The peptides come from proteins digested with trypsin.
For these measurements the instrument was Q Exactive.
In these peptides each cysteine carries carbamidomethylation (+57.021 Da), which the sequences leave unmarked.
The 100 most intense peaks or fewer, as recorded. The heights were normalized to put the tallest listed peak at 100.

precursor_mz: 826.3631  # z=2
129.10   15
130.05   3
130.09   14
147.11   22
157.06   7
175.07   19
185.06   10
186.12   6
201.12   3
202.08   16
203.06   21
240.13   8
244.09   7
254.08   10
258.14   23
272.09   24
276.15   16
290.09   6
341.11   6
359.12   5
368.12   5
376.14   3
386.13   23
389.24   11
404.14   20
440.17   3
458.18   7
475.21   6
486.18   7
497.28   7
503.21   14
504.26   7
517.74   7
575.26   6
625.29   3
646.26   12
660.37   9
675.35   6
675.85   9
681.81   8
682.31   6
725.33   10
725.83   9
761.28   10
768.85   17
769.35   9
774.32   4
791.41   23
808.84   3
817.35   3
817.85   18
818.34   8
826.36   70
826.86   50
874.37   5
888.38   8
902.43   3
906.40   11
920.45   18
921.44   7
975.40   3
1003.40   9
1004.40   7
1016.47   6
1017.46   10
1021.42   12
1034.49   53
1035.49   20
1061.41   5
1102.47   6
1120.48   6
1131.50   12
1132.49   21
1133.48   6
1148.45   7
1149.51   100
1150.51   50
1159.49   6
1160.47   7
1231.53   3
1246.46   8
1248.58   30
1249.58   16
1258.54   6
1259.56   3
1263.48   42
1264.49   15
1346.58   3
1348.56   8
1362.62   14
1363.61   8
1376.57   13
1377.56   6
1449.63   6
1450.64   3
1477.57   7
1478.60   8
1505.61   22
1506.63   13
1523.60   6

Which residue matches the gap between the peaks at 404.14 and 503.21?
The separation is 99.07, consistent with valine (V) at residue mass 99.07.

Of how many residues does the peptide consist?
A total of 14 residues.

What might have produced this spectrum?
DSSNVDNEMRDIEK
Est. probability: 0.99

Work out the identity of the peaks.
- y1, 147.11
- y2, 276.15
- y3, 389.24
- y4, 504.26
- y5, 660.37
- y6, 791.41
- y7, 920.45
- y8, 1034.49
- y8²⁺, 517.74
- y9, 1149.51
- y9²⁺, 575.26
- y10, 1248.58
- y11, 1362.62
- y11²⁺, 681.81
- y12²⁺, 725.33
- y13²⁺, 768.85
- b2, 203.06
- b3, 290.09
- b4, 404.14
- b5, 503.21
- b10, 1148.45
- b11, 1263.48
- b12, 1376.57
- b13, 1505.61
- y1-H2O, 129.10
- y1-NH3, 130.09
- y2-H2O, 258.14
- y7-H2O, 902.43
- y8-NH3, 1017.46
- y9-H2O, 1131.50
- y9-NH3, 1132.49
- b2-H2O, 185.06
- b3-H2O, 272.09
- b4-H2O, 386.13
- b5-NH3, 486.18
- b11-NH3, 1246.46
- a2, 175.07
- parent-H2O²⁺, 817.35
- parent-NH3²⁺, 817.85
- parent²⁺, 826.36
- SN internal, 202.08
- NE internal, 244.09
- DNE-H2O internal, 341.11
- DNE internal, 359.12
- VDNE internal, 458.18
- y11²⁺ 13C, 682.31
- y12²⁺ 13C, 725.83
- y13²⁺ 13C, 769.35
- parent²⁺ 13C, 826.86
- y7 13C, 921.44
- y8 13C, 1035.49
- y9 13C, 1150.51
- y10 13C, 1249.58
- b11 13C, 1264.49

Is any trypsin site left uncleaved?
The missed-cleavage count is 1, with no cut after R10.

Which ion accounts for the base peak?
The ion y9 gives the peak at m/z 1149.51; it corresponds to the last 9 residues (DNEMRDIEK), charge 1+.